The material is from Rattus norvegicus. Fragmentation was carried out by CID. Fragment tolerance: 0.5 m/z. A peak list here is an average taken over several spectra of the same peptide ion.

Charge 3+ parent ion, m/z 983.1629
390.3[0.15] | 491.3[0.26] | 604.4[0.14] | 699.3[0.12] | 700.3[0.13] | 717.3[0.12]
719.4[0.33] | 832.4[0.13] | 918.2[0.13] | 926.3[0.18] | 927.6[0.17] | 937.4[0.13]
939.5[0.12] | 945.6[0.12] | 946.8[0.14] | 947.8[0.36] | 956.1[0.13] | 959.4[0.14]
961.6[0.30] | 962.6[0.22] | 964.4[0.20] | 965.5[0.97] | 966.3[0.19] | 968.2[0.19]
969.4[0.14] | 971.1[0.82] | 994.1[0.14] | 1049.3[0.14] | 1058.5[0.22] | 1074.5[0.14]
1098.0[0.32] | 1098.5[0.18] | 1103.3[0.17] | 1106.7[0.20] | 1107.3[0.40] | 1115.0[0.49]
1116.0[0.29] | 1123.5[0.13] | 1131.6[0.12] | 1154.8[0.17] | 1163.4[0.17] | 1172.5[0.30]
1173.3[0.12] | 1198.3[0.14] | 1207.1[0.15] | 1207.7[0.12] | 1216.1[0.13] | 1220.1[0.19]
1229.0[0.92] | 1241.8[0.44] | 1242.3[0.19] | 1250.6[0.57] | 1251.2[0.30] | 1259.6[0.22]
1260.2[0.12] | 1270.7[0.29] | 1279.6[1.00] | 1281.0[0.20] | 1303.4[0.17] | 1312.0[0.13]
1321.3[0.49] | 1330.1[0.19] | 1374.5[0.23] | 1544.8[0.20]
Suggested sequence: DNSISSIEEQSLAGLSELLELDLTTNR
Probability: 99%
Also possible: none
Elemental formula: C123H207N33O50
Matched intensity: 43%
Organism: Rattus norvegicus
Peak identities:
390.3,y3
491.3,y4
604.4,y5
699.3,b7-H2O
717.3,b7
719.4,y6
832.4,y7
937.4,b18²⁺
961.6,y8
962.6,y8 M+1
994.1,b19²⁺
1058.5,b20²⁺
1074.5,y9
1107.3,y20-H2O²⁺
1115.0,b21²⁺
1216.1,y22²⁺
1220.1,b23-H2O²⁺
1229.0,b23²⁺
1259.6,y23²⁺
1270.7,b24-H2O²⁺
1279.6,b24²⁺
1321.3,b25-H2O²⁺
1330.1,b25²⁺
1544.8,b15